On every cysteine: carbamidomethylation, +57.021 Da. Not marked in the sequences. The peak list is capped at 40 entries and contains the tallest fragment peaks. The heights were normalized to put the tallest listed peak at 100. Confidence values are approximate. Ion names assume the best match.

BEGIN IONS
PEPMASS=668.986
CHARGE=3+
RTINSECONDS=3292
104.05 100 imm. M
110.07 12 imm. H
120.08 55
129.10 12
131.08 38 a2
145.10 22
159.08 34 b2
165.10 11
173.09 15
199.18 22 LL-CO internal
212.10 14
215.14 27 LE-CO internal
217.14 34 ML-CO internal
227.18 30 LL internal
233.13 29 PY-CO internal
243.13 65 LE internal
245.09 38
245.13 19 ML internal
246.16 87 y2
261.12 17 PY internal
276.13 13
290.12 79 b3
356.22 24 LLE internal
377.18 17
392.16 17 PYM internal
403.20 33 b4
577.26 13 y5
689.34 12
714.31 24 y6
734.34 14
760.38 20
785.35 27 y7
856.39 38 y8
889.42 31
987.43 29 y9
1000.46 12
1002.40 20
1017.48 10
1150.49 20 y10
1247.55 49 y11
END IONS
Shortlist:
- SAMLLEIPYMAAHESDAR | 99%
Precursor neutral mass: 2003.936 Da | Stretches of unproven order: S1-A2, L5-I7, E14-D16, A17-R18

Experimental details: The origin of the sample is Homo sapiens. Experimental condition: clinical group: histologically normal; time: adult; material: monocytes; extract: basic reversed-phase peptide fractionation; method: basic reversed-phase fractionation, LTQ Orbitrap Velos; fraction: 19. Fragmentation = HCD.